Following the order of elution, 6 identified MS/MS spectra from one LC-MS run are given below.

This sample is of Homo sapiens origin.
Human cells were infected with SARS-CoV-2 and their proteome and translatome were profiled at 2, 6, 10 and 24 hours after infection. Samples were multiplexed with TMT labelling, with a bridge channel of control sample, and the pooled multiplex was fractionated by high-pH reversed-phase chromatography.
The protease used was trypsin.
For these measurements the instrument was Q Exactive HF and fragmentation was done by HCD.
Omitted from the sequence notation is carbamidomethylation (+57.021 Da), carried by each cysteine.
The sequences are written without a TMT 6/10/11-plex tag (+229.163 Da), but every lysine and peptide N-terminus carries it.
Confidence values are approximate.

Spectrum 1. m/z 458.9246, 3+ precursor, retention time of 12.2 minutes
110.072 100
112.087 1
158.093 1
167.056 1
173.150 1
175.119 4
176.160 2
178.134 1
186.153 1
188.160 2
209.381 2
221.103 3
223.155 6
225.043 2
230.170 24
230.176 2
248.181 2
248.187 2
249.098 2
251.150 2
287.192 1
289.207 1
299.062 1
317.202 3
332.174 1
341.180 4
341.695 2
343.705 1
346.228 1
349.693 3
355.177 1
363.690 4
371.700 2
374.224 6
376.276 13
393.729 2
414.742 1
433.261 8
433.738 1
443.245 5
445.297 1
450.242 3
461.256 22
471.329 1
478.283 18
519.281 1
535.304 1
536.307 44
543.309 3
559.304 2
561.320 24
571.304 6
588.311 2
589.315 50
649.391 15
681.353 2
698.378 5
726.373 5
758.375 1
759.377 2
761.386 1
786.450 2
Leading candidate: SGSQHICK - very high
Peak labels: 110.072 (imm. H) | 223.155 (int HI-CO) | 230.170 (whole tag) | 251.150 (int HI) | 289.207 (a1) | 317.202 (b1) | 346.228 (a2) | 355.177 (b5-NH3++) | 363.690 (b5++) | 374.224 (b2) | 376.276 (y1) | 393.729 (y4++) | 433.261 (a3) | 443.245 (b3-H2O) | 461.256 (b3) | 519.281 (y2-NH3) | 536.307 (y2) | 561.320 (a4) | 571.304 (b4-H2O) | 589.315 (b4) | 649.391 (y3) | 698.378 (a5) | 726.373 (b5) | 786.450 (y4)

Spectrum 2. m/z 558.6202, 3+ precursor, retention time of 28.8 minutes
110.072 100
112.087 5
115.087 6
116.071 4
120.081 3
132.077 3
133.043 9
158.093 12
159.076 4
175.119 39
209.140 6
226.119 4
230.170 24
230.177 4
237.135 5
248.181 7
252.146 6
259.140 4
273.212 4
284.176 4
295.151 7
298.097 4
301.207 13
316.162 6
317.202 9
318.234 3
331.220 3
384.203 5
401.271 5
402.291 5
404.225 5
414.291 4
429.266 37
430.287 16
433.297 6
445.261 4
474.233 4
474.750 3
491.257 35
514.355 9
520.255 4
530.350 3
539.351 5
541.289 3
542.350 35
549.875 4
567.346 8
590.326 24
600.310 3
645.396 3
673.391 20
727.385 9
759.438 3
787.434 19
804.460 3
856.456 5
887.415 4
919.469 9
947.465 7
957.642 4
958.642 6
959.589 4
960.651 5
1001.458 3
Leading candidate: AQLMNCHVSAGTR - very high
Peak labels: 110.072 (imm. H) | 112.087 (imm. R-NH3) | 133.043 (imm. C(cam)) | 158.093 (y1-NH3) | 159.076 (int SA) | 175.119 (y1) | 209.140 (int HV-CO) | 230.170 (whole tag) | 237.135 (int HV) | 259.140 (y2-NH3) | 273.212 (a1) | 298.097 (int CH) | 301.207 (b1) | 316.162 (y3-NH3) | 401.271 (a2) | 404.225 (y4) | 429.266 (b2) | 474.233 (y5-NH3) | 491.257 (y5) | 514.355 (a3) | 542.350 (b3) | 590.326 (y6) | 645.396 (a4) | 673.391 (b4) | 727.385 (y7) | 759.438 (a5) | 787.434 (b5) | 887.415 (y8) | 919.469 (a6) | 947.465 (b6) | 1001.458 (y9)

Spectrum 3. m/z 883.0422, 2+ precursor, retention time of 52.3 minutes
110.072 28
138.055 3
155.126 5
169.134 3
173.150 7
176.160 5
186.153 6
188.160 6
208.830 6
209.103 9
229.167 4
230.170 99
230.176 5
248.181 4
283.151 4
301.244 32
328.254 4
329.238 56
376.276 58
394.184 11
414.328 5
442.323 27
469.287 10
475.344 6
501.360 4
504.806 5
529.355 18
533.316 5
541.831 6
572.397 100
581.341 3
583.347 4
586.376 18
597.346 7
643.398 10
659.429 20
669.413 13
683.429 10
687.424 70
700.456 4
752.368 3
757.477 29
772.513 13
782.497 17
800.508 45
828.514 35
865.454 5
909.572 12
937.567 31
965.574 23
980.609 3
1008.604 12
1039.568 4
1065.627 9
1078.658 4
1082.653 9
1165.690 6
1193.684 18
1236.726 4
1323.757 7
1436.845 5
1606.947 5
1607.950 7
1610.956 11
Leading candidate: VLSGTIHAGQPVK - very high
Peak labels: 110.072 (imm. H) | 209.103 (int HA) | 230.170 (whole tag) | 301.244 (a1) | 329.238 (b1) | 376.276 (y1) | 394.184 (int HAGQ) | 414.328 (a2) | 442.323 (b2) | 469.287 (b7++) | 475.344 (y2) | 501.360 (a3) | 504.806 (b8++) | 529.355 (b3) | 533.316 (b9++) | 572.397 (y3) | 586.376 (b4) | 597.346 (b10++) | 659.429 (a5) | 669.413 (b5-H2O) | 683.429 (y4-NH3) | 687.424 (b5) | 700.456 (y4) | 757.477 (y5) | 772.513 (a6) | 782.497 (b6-H2O) | 800.508 (b6) | 828.514 (y6) | 909.572 (a7) | 937.567 (b7) | 965.574 (y7) | 980.609 (a8) | 1008.604 (b8) | 1065.627 (b9) | 1078.658 (y8) | 1165.690 (a10) | 1193.684 (b10) | 1236.726 (y10) | 1323.757 (y11) | 1436.845 (y12)

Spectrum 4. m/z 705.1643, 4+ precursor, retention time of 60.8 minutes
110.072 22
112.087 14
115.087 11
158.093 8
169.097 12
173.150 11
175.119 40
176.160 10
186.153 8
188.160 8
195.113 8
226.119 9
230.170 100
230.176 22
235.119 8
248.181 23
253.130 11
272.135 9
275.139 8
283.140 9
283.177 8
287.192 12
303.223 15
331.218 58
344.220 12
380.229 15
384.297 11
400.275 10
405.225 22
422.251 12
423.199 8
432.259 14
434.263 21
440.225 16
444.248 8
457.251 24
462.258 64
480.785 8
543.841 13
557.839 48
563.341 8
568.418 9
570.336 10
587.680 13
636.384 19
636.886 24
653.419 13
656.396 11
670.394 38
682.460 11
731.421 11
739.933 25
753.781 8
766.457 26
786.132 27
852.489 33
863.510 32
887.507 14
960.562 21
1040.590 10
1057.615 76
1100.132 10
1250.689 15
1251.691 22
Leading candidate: TMPPTKPQPPARPPPPVLPANR - very high
Peak labels: 112.087 (imm. R-NH3) | 158.093 (y1-NH3) | 169.097 (int PA) | 175.119 (y1) | 195.113 (int PP) | 226.119 (int PQ) | 230.170 (whole tag) | 272.135 (y2-NH3) | 283.140 (int PAN) | 303.223 (a1) | 331.218 (b1) | 422.251 (int PPAR) | 432.259 (y8++) | 434.263 (a2) | 440.225 (y4-NH3) | 444.248 (b2-H2O) | 457.251 (y4) | 462.258 (b2) | 480.785 (y9++) | 557.839 (b6++) | 570.336 (y5) | 587.680 (b12+++) | 653.419 (int PPTK) | 670.394 (b8++) | 731.421 (y14-NH3++) | 739.933 (y14++) | 753.781 (y19+++) | 766.457 (y7) | 786.132 (y20+++) | 852.489 (y16++) | 863.510 (y8) | 960.562 (y9) | 1040.590 (y10-NH3) | 1057.615 (y10)

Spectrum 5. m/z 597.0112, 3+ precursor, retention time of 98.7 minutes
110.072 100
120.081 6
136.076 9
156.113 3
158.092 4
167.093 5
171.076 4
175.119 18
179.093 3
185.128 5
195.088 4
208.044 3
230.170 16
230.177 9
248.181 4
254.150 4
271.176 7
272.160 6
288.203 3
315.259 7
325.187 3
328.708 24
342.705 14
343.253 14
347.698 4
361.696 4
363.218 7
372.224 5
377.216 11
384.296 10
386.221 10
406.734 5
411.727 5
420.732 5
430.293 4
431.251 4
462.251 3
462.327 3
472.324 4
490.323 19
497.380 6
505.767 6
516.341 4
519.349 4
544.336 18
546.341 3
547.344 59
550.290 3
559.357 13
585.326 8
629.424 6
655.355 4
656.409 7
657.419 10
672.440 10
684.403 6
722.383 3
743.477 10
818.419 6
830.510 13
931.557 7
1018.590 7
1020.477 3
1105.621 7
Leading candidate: LFGHSSTSALSAILR - very high
Peak labels: 110.072 (imm. H) | 120.081 (imm. F) | 158.092 (y1-NH3) | 167.093 (int GH-CO) | 175.119 (y1) | 185.128 (int AL) | 195.088 (int GH) | 230.170 (whole tag) | 254.150 (int SAL-H2O) | 271.176 (y2-NH3) | 272.160 (int SAL) | 288.203 (y2) | 315.259 (a1) | 342.705 (b4++) | 343.253 (b1) | 377.216 (b5-H2O++) | 386.221 (b5++) | 420.732 (b6-H2O++) | 462.327 (a2) | 472.324 (y4) | 490.323 (b2) | 519.349 (a3) | 547.344 (b3) | 550.290 (b9-H2O++) | 559.357 (y5) | 656.409 (a4) | 672.440 (y6) | 684.403 (b4) | 743.477 (y7) | 830.510 (y8) | 931.557 (y9) | 1018.590 (y10) | 1105.621 (y11)

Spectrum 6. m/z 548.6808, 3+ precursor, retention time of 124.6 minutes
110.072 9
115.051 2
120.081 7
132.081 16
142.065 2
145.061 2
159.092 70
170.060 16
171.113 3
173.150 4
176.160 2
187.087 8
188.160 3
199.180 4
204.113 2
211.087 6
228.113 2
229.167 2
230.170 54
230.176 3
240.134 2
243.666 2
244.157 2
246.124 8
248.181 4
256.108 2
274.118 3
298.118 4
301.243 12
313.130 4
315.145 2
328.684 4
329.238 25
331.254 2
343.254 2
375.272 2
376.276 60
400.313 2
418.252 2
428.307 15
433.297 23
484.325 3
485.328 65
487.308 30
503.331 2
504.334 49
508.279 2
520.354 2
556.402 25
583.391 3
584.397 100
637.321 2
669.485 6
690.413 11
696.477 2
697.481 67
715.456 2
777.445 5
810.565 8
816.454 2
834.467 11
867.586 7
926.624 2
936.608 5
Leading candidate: VVGVLLGSWQK - very high
Peak labels: 145.061 (int GS) | 159.092 (imm. W) | 171.113 (int LG) | 230.170 (whole tag) | 244.157 (y2-NH3++) | 246.124 (int SW-CO) | 256.108 (int SW-H2O) | 274.118 (int SW) | 301.243 (a1) | 315.145 (int WQ) | 329.238 (b1) | 376.276 (y1) | 400.313 (a2) | 428.307 (b2) | 485.328 (b3) | 487.308 (y2-NH3) | 504.334 (y2) | 556.402 (a4) | 584.397 (b4) | 669.485 (a5) | 690.413 (y3) | 697.481 (b5) | 777.445 (y4) | 810.565 (b6) | 816.454 (y5-H2O) | 834.467 (y5) | 867.586 (b7) | 936.608 (b8-H2O)